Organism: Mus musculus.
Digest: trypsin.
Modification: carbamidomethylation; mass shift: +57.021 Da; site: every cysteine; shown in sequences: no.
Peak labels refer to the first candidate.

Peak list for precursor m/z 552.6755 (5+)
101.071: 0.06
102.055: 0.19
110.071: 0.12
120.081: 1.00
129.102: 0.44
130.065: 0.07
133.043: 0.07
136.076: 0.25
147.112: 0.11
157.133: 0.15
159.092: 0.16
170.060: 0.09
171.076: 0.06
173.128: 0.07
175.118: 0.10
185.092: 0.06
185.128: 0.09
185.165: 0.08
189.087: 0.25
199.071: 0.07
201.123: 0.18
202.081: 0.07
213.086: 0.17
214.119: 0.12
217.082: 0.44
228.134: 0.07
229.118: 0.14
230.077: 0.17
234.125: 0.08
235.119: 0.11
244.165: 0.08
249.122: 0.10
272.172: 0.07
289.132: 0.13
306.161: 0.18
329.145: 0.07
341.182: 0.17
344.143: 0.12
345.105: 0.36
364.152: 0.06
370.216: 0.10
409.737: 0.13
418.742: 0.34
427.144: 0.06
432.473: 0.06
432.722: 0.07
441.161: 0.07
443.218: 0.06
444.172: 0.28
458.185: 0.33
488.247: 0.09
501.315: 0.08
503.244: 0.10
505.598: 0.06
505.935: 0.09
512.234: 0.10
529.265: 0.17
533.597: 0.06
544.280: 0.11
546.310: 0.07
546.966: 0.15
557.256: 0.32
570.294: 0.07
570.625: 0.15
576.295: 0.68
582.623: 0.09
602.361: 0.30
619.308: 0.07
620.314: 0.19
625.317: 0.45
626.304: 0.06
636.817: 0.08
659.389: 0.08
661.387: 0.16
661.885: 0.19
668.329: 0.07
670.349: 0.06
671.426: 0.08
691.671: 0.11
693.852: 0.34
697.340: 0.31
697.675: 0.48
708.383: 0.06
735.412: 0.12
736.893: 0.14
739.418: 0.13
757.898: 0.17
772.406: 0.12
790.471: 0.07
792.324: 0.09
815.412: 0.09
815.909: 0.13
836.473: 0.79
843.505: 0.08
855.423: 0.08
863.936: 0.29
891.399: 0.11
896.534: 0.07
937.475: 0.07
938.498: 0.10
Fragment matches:
y1: 147.112
y2: 244.165
y4: 501.315
y5: 602.361
y6: 739.418
y6++: 370.216
y7: 836.473
y7++: 418.742
y11++: 620.314
y12++: 693.852
y13++: 757.898
y13+++: 505.598
y14++: 815.412
y15++: 863.936
y15+++: 576.295
y16++: 937.475
y16+++: 625.317
y17+++: 668.329
y18+++: 697.340
b2: 214.119
b3: 329.145
b4: 444.172
b5: 557.256
y1-H2O: 129.102
y7-H2O++: 409.737
y15-NH3++: 855.423
b4-NH3: 427.144
a5: 529.265
internal-IS-CO: 173.128
internal-PD-CO: 185.092
internal-SE-CO: 189.087
internal-SE-H2O: 199.071
internal-IS: 201.123
internal-ND-CO: 202.081
internal-PD: 213.086
internal-SE: 217.082
internal-DL: 229.118
internal-ND: 230.077
internal-PH: 235.119
internal-PDK: 341.182
internal-DDL: 344.143
internal-NDD: 345.105
internal-SEF: 364.152
internal-NDDL: 458.185
internal-FPDK: 488.247
imm(E): 102.055
imm(H): 110.071
imm(F): 120.081
imm(C(cam)): 133.043
y13+++ iso1: 505.935
y18+++ iso1: 697.675
y14++ iso1: 815.909
Call: VNDDLISEFPDKFGSCVPHTTRPK
How sure: 99%
Also possible: nothing close
Modified residues: only the fixed ones | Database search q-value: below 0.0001 | Protein: Disks large homolog 1 (Dlg1, Q811D0) | Residues: 728-751 | Organism: Mus musculus